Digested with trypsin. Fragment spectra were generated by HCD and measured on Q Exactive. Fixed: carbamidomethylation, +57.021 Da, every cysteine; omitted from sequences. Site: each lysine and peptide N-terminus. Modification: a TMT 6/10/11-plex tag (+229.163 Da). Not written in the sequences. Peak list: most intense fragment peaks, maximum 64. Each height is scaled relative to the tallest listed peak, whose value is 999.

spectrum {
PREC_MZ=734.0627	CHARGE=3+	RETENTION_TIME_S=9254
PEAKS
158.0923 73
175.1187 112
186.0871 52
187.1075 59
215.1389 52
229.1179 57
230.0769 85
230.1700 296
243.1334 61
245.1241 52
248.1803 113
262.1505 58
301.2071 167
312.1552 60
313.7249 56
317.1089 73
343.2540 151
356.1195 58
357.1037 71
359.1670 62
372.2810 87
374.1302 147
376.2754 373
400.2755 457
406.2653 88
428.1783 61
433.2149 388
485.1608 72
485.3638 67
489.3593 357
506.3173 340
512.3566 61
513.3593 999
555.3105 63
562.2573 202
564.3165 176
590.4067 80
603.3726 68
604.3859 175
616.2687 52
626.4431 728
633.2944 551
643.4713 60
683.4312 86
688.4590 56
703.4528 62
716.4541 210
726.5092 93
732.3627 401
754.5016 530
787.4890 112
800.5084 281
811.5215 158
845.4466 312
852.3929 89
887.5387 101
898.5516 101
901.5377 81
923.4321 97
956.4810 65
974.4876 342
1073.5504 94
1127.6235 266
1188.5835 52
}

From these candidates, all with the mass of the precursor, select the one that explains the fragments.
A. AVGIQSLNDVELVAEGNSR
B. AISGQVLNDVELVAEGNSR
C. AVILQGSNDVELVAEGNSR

Answer: C, AVILQGSNDVELVAEGNSR. b and y ions matched in the spectrum: 14 for A, 13 for B and 18 for C.

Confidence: secure, 99%
Peaks accounted for:
mz,ion
175.1187,y1
262.1505,y2
433.2149,y4
562.2573,y5
633.2944,y6
732.3627,y7
845.4466,y8
974.4876,y9
1073.5504,y10
1188.5835,y11
301.2071,b1
400.2755,b2
513.3593,b3
626.4431,b4
754.5016,b5
811.5215,b6
898.5516,b7
1127.6235,b9
158.0923,y1-NH3
245.1241,y2-NH3
359.1670,y3-NH3
616.2687,y6-NH3
956.4810,y9-H2O
372.2810,a2
485.3638,a3
726.5092,a5
186.0871,QG internal
215.1389,EL-CO internal
229.1179,VE internal
230.0769,ND internal
243.1334,EL internal
317.1089,SND internal
374.1302,GSND internal
230.1700,cleaved tag
Further peaks fit a co-eluting peptide: LYPIANGNNQSPVDIK (3+, m/z 734.42): y1 376.2754, y2 489.3593, b2 506.3173, b3 603.3726, y3 604.3859, y4 703.4528, b4 716.4541, b5 787.4890, y5 800.5084, y6 887.5387, b6 901.5377